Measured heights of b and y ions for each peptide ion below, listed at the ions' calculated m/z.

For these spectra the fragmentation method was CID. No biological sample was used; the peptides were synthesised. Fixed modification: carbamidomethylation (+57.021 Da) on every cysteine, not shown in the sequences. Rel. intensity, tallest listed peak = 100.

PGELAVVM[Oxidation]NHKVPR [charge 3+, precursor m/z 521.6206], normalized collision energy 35
155.081 8 b2
175.119 3 y1
272.172 17 y2
284.124 35 b3
318.701 4 y5++
371.240 10 y3
375.722 4 y6++
397.208 29 b4
449.240 8 y7++
468.245 22 b5
499.335 64 y4
532.763 4 b10++
548.308 65 y9++
567.314 10 b6
583.827 73 y10++
596.811 4 b11++
636.394 9 y5
640.369 68 y11++
646.345 5 b12++
666.382 6 b7
694.871 4 b13++
704.890 51 y12++
733.401 100 y13++
750.437 4 y6
813.417 1 b8
897.472 4 y7
1095.609 1 y9

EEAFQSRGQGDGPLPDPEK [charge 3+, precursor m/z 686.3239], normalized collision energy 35
244.621 3 y4++
259.092 5 b2
276.155 6 y2
293.148 13 y5++
330.130 4 b3
349.690 3 y6++
373.208 39 y3
398.216 25 y7++
424.698 3 b7++
426.727 19 y8++
453.209 1 b8++
477.198 4 b4
484.240 4 y9++
488.235 6 y4
512.751 13 y10++
517.239 8 b9++
545.749 4 b10++
576.780 15 y11++
585.288 95 y5
603.263 14 b11++
605.257 20 b5
631.773 8 b12++
680.300 33 b13++
698.372 8 y6
726.857 100 y14++
736.842 10 b14++
790.887 85 y15++
795.425 44 y7
842.882 20 b16++
848.390 6 b7
852.446 30 y8
864.421 29 y16++
891.408 8 b17++
899.940 51 y17++
905.411 4 b8
955.929 6 b18++
964.461 4 y18++
967.473 6 y9
1024.495 22 y10
1033.470 3 b9
1209.575 3 y12
1262.540 3 b12

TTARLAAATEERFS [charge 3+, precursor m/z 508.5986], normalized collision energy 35
203.103 12 b2
253.118 10 y2
307.685 10 b6++
334.156 14 y5++
343.203 10 b7++
378.722 26 b8++
384.680 43 y6++
409.219 17 y3
420.198 57 y7++
429.246 38 b9++
430.241 29 b4
455.717 21 y8++
491.235 26 y9++
493.767 31 b10++
538.262 67 y4
543.325 5 b5
558.288 19 b11++
614.362 21 b6
625.828 2 y11++
636.339 50 b12++
661.347 55 y12++
667.305 48 y5
685.399 33 b7
709.873 100 b13++
756.436 31 b8
768.352 31 y6
839.389 5 y7
857.484 5 b9
910.427 5 y8